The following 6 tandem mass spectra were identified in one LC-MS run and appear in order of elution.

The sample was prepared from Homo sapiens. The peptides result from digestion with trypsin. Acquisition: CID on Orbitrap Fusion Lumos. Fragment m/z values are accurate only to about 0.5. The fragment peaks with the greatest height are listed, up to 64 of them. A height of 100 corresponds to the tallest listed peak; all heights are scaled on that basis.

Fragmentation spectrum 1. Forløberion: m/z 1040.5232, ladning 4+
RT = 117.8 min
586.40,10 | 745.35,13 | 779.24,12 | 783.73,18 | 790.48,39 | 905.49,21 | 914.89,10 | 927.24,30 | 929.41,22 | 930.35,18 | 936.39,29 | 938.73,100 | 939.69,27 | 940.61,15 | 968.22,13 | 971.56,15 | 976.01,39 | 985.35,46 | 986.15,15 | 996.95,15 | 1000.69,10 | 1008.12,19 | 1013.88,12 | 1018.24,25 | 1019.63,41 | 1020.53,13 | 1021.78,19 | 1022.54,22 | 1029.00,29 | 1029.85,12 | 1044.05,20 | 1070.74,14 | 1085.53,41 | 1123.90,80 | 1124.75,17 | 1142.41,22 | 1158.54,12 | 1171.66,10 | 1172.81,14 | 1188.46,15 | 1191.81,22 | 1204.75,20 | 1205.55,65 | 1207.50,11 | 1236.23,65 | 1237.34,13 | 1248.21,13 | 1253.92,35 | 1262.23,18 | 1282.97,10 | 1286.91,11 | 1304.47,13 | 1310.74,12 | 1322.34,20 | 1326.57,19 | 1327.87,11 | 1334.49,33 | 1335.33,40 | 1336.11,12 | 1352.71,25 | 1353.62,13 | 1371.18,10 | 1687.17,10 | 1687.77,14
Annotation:
* 790.48 = y5
* 905.49 = y6 +D
* 1019.63 = y7 +N
* 1205.55 = y8 +W
* 1352.71 = y9 +F
* 1687.77 = y12 +PTH
* 1142.41 = y17++
* 1371.18 = y19++ +TK(+229.16)
* 1191.81 = y27+++
* 1253.92 = y28+++ +W
* 1286.91 = y29+++ +V
* 586.40 = b3 +(+229.16)-AVW
* 1158.54 = b9
* 938.73 = b13++
* 1236.23 = b18++
* 1335.33 = b20++ +PT
* 985.35 = b22+++ +HF
* 1085.53 = b24+++ +WN
* 1020.53 = y7 M+1
* 1353.62 = y9 M+1
Candidate peptides:
#1 (+229.16)-AVWGESGELVC(+57.02)TK(+229.16)PIPC(+57.02)QPTHFWNDENGNK(+229.16) via the M+1 peak (very strong)
Theoretical neutral mass: 4157.0708 Da
Bonds covered: 13 of 29
Residues whose order the peaks leave open: G4-L9, V10-C11, T12-K13, P14-Q18, P19-T20, E26-K30

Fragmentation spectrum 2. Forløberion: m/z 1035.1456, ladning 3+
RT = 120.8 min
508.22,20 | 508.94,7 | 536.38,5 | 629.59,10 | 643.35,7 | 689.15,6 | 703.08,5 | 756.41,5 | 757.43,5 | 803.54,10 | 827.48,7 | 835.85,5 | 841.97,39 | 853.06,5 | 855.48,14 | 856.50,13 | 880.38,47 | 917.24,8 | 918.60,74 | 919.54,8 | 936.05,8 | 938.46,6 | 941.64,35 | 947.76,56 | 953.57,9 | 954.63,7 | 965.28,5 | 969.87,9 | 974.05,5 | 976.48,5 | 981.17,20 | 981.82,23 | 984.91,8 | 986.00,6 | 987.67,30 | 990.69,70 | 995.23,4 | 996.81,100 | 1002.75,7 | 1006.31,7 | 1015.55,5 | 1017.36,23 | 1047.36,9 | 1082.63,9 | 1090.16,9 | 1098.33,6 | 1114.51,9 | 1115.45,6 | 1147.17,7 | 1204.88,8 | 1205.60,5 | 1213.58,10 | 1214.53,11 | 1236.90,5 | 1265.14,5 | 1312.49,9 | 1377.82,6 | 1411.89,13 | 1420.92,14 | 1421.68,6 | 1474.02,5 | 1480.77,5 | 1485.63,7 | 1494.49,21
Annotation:
* 1015.55 = b6
* 508.22 = b6++
* 629.59 = b8++ +LE
* 703.08 = b9++ +F
* 917.24 = b11++ +AK(+229.16)
* 981.82 = b12++ +E
* 1047.36 = b13++ +M
* 1082.63 = b14++ +A
* 1147.17 = b15++ +E
* 1204.88 = b16++ +D
* 803.54 = b16+++
* 841.97 = b17+++ +D
* 880.38 = b18+++ +D
* 918.60 = b19+++ +D
* 1420.92 = b20++ +S
* 947.76 = b20+++
* 1494.49 = b21++ +F
* 996.81 = b21+++
* 1411.89 = b20-H2O++
Candidate peptides:
#1 (+229.16)-EREQQDLEFAK(+229.16)EMAEDDDDSFP via the M+1 peak (very strong)
Theoretical neutral mass: 3101.4177 Da
Bonds covered: 14 of 21
Residues whose order the peaks leave open: E1-D6, L7-E8, A10-K11

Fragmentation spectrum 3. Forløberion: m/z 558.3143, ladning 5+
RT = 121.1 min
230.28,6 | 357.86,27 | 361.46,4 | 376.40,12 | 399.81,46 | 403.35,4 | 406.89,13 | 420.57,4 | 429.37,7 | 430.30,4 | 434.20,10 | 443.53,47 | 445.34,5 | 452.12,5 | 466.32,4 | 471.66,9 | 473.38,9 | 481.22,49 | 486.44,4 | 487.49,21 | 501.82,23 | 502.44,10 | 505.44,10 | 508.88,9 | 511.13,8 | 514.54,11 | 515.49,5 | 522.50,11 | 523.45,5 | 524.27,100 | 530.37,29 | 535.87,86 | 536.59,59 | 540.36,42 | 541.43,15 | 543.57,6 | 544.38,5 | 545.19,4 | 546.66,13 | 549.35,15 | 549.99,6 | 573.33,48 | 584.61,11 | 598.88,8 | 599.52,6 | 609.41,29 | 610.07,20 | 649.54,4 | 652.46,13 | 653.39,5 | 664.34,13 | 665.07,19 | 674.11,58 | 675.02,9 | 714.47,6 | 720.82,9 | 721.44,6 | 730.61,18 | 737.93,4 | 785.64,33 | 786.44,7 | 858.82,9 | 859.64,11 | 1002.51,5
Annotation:
* 376.40 = y1 +K(+229.16)
* 535.87 = y7++
* 609.41 = y8++ +F
* 406.89 = y8+++
* 674.11 = y9++ +E
* 730.61 = y10++ +L
* 598.88 = b6++
* 664.34 = b7++ +M
* 720.82 = b8++ +L
* 481.22 = b8+++
* 785.64 = b9++ +E
* 524.27 = b9+++
* 858.82 = b10++ +F
* 573.33 = b10+++
* 487.49 = y6++ or y10+++
Candidate peptides:
#1 (+229.16)-HEDLK(+229.16)DMLEFPAQELRK(+229.16) via the M+1 peak (very strong)
Theoretical neutral mass: 2785.5405 Da
Bonds covered: 6 of 16
Residues whose order the peaks leave open: H1-D6, P11-R16

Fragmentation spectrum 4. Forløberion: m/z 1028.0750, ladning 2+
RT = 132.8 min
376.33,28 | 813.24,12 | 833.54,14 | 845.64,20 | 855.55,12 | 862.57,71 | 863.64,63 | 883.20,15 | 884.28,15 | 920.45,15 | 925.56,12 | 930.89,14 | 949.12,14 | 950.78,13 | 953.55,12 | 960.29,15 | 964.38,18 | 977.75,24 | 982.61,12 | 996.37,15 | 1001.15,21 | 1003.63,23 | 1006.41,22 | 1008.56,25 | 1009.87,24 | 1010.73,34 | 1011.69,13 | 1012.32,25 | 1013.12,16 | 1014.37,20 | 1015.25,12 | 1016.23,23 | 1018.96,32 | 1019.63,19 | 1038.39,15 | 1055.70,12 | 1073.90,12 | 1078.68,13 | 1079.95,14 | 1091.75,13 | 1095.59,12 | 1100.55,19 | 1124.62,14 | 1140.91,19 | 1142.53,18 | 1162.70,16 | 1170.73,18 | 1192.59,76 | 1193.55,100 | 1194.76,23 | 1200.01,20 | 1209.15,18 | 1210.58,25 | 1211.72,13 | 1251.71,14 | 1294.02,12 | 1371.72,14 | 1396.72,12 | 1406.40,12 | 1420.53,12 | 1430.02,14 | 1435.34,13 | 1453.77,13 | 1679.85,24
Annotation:
* 376.33 = y1 +K(+229.16)
* 862.57 = y5
* 977.75 = y6 +D
* 833.54 = b5
* 964.38 = b6 +M
* 1192.59 = b8 +LD
* 845.64 = y5-NH3
* 1018.96 = precursor-H2O++
Candidate peptides:
#1 (+229.16)-FEQAQMLDPYLIK(+229.16) via the M+1 peak (strong)
Theoretical neutral mass: 2053.1324 Da
Bonds covered: 5 of 12
Residues whose order the peaks leave open: F1-Q5, P9-I12

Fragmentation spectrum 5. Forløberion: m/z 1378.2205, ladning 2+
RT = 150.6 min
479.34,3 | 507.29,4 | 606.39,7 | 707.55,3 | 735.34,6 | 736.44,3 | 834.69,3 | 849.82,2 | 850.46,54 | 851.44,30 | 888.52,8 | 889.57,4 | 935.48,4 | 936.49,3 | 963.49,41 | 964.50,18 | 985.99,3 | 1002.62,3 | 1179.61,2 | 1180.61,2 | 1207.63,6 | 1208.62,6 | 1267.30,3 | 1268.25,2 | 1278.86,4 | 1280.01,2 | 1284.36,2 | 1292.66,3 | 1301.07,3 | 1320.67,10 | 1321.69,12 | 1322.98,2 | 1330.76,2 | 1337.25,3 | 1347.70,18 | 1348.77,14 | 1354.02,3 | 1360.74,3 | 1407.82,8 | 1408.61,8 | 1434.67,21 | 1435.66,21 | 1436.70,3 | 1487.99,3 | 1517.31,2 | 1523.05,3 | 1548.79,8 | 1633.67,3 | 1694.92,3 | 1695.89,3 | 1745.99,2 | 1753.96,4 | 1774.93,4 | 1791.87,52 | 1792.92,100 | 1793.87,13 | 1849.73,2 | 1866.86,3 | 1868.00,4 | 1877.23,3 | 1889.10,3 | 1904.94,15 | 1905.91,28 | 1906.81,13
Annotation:
* 888.52 = y7
* 1002.62 = y8 +N
* 1347.70 = y11 +PTF
* 1434.67 = y12 +S
* 1694.92 = y14 +FL
* 1791.87 = y15 +P
* 1904.94 = y16 +I
* 507.29 = b2 +(+229.16)-NY
* 606.39 = b3 +V
* 735.34 = b4 +E
* 850.46 = b5 +D
* 963.49 = b6 +I
* 1207.63 = b8 +PF
* 1320.67 = b9 +L
* 1407.82 = b10 +S
* 1866.86 = b14
* 1330.76 = y11-NH3
* 1774.93 = y15-NH3
* 479.34 = a2
* 935.48 = a6
* 1179.61 = a8
* 1292.66 = a9
* 736.44 = b4 M+1
* 851.44 = b5 M+1
* 889.57 = y7 M+1
* 964.50 = b6 M+1
* 1348.77 = y11 M+1
* 1435.66 = y12 M+1
* 1695.89 = y14 M+1
Candidate peptides:
#1 (+229.16)-NYVEDIPFLSPTFNPQEVFIR via the M+1 peak (very strong)
Theoretical neutral mass: 2753.4268 Da
Bonds covered: 11 of 20
Residues whose order the peaks leave open: N1-Y2, P11-F13, P15-R21

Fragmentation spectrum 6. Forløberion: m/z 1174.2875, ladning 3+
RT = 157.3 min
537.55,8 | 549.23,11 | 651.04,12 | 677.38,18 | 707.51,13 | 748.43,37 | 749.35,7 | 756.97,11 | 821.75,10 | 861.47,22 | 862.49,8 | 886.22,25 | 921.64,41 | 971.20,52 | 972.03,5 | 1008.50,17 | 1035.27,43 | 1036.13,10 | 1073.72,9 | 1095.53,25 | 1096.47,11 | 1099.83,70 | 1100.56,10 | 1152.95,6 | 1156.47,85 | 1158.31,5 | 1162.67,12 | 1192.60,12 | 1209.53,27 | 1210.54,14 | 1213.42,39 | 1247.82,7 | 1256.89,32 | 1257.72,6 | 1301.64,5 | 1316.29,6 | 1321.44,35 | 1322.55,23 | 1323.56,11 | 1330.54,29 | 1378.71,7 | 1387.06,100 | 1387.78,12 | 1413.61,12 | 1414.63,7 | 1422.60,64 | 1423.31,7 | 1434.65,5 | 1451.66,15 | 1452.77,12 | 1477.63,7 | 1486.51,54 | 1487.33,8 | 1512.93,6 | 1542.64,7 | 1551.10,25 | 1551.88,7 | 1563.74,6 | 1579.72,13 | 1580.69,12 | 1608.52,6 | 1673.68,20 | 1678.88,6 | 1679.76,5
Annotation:
* 549.23 = y4
* 677.38 = y5 +Q
* 748.43 = y6 +A
* 861.47 = y7 +L
* 1008.50 = y8 +F
* 1095.53 = y9 +S
* 1209.53 = y10 +N
* 1451.66 = y12 +EL
* 1579.72 = y13 +Q
* 1678.88 = y14 +V
* 1073.72 = b6
* 537.55 = b6++
* 651.04 = b8++ +NL
* 707.51 = b9++ +I
* 1512.93 = b10 +V
* 756.97 = b10++
* 821.75 = b11++ +E
* 886.22 = b12++ +E
* 921.64 = b13++ +A
* 971.20 = b14++ +V
* 1035.27 = b15++ +Q
* 1099.83 = b16++ +E
* 1156.47 = b17++ +L
* 1213.42 = b18++ +N
* 1256.89 = b19++ +S
* 1330.54 = b20++ +F
* 1387.06 = b21++ +L
* 1422.60 = b22++ +A
* 1486.51 = b23++ +Q
* 1551.10 = b24++ +E
* 1673.68 = b26++ +NM
* 1192.60 = y10-NH3
* 1434.65 = y12-NH3
* 1158.31 = y20-H2O++
* 1247.82 = b19-H2O++
* 1321.44 = b20-H2O++
* 749.35 = y6 M+1
* 862.49 = y7 M+1
* 1096.47 = y9 M+1
* 1210.54 = y10 M+1
* 1452.77 = y12 M+1
* 1580.69 = y13 M+1
* 1679.76 = y14 M+1
Candidate peptides:
#1 (+229.16)-K(+229.16)LNSGDNLIVEEAVQELNSFLAQENMR via the M+1 peak (strong)
Theoretical neutral mass: 3518.8445 Da
Bonds covered: 19 of 26
Residues whose order the peaks leave open: K1-D6, N7-L8, N25-M26